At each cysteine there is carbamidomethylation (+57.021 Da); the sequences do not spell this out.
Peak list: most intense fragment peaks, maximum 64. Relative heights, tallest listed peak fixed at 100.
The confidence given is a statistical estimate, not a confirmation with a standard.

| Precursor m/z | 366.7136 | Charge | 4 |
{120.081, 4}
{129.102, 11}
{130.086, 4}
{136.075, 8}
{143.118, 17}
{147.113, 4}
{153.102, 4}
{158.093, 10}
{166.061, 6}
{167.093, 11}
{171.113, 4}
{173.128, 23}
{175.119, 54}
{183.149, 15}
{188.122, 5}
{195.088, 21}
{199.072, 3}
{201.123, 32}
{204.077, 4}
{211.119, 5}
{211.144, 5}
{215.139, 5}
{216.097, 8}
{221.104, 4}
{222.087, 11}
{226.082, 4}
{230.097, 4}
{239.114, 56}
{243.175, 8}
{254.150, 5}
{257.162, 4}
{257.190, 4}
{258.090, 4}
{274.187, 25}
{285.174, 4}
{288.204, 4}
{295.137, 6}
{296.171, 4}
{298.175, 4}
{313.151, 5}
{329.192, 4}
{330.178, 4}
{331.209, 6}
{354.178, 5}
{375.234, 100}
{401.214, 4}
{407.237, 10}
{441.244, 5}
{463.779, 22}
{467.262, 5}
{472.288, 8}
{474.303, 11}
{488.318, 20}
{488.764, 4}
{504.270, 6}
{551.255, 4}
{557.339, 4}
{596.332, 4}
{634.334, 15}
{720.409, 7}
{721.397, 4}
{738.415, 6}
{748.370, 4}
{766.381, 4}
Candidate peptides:
* THPSQKPLSITVR: almost certain
Theoretical neutral mass: 1462.8256 Da | Error: -0.2 ppm | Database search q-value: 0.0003 | Protein: Complement C3 (C3, P01024) | Residues: 413-425 | Organism: Homo sapiens | Precursor neutral mass: 1462.825 Da | Specificity: one end was not made by the enzyme | Residues whose order the peaks leave open: T1-H2, P3-Q5, K6-S9
Fragment ions: 175.119 -> y1, 274.187 -> y2, 375.234 -> y3, 188.122 -> y3^2, 488.318 -> y4, 239.114 -> b2, 551.255 -> b5, 488.764 -> b9^2, 158.093 -> y1-NH3, 257.162 -> y2-NH3, 557.339 -> y5-H2O, 221.104 -> b2-H2O, 211.119 -> a2, 173.128 -> internal-LS-CO, 183.149 -> internal-PL-CO, 201.123 -> internal-LS, 211.144 -> internal-PL, 215.139 -> internal-IT, 216.097 -> internal-SQ, 295.137 -> internal-PSQ-H2O, 298.175 -> internal-PLS, 313.151 -> internal-PSQ, 441.244 -> internal-PSQK

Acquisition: This one is from Homo sapiens. Sample conditions: material: cord blood serum; clinical group: HLA-conferred type 1 diabetes risk; time: birth. Proteolysis: trypsin. Acquisition details: instrument Q Exactive HF, fragmentation HCD.